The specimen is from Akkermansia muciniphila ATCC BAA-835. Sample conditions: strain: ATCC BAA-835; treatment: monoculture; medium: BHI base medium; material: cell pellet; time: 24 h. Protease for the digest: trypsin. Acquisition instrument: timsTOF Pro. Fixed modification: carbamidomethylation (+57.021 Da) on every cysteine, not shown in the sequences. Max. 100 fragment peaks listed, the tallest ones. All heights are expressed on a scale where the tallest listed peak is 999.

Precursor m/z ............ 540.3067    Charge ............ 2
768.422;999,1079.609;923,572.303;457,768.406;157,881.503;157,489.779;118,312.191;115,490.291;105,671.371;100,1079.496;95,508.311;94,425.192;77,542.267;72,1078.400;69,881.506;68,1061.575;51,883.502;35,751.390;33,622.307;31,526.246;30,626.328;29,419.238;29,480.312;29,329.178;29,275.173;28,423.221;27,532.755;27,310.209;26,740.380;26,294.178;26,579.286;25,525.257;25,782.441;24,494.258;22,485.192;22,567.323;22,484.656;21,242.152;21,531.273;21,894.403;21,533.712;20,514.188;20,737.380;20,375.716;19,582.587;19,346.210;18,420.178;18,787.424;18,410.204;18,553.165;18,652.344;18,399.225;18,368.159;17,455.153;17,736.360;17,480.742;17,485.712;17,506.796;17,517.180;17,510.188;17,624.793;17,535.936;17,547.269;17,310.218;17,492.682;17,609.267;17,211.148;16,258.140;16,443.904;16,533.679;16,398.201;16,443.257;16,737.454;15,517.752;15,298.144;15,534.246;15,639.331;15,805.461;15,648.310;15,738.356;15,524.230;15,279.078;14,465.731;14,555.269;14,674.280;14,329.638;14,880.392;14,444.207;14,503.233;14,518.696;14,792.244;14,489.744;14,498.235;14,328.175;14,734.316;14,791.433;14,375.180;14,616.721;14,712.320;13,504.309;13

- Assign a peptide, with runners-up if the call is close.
  TPLPVPEAQK, probability 99%

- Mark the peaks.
  768.42 -> y7, 1079.61 -> prec, 572.30 -> y5, 489.78 -> y9²⁺, 312.19 -> b3, 671.37 -> y6, 508.31 -> b5, 881.51 -> y8, 751.39 -> y7-NH3, 329.18 -> y3-NH3, 275.17 -> y2, 423.22 -> internal PVPE, 310.21 -> internal LPV, 294.18 -> b3-H2O, 494.26 -> internal PVPEA, 346.21 -> y3, 787.42 -> b8-H2O, 258.14 -> y2-NH3, 555.27 -> y5-NH3

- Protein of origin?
  ErfK/YbiS/YcfS/YnhG family protein (Amuc_0820, B2UQB8), residues 220 to 229.